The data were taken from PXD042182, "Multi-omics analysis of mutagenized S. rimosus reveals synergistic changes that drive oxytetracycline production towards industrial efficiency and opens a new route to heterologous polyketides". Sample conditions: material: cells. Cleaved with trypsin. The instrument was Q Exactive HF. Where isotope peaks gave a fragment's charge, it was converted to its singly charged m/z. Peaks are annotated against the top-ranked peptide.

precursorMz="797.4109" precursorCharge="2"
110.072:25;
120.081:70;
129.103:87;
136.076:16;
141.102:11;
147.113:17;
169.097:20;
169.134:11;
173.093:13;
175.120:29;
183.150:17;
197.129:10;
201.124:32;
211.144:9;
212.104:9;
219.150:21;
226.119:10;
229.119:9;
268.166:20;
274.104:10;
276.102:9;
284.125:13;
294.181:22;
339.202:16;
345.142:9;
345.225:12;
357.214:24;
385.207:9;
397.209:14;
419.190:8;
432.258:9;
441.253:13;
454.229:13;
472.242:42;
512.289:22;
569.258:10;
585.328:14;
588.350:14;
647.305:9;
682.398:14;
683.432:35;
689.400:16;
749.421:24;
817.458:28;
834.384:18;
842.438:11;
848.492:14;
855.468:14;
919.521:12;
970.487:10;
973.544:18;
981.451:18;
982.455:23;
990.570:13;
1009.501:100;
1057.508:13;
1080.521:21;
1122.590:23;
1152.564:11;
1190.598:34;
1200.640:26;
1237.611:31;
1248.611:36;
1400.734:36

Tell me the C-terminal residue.
Lysine, written K.

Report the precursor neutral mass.
Using (m/z − 1.00728) × 2, the mass is 1592.807 Da.

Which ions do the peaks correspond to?
| m/z | ion |
|---|---|
| 147.113 | y1 +K |
| 294.181 | y2 +F |
| 441.253 | y3 +F |
| 512.289 | y4 +A |
| 682.398 | y6 +GI |
| 1009.501 | y9 +PDD |
| 1122.590 | y10 +L |
| 1237.611 | y11 +D |
| 229.119 | b2 +DI |
| 357.214 | b3 +K |
| 472.242 | b4 +D |
| 585.328 | b5 +L |
| 129.103 | y1-H2O |
| 339.202 | b3-H2O |
| 454.229 | b4-H2O |
| 201.124 | a2 |
| 569.258 | internal-PDDGIA |
| 120.081 | imm. F |

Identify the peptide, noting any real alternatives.
DIKDLPDDGIAFFK (confidence 99%)

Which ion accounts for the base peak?
The ion y9 accounts for m/z 1009.501: the last 9 residues (PDDGIAFFK), charge 1+.

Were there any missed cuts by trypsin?
No cut occurred after K3, so the count is 1.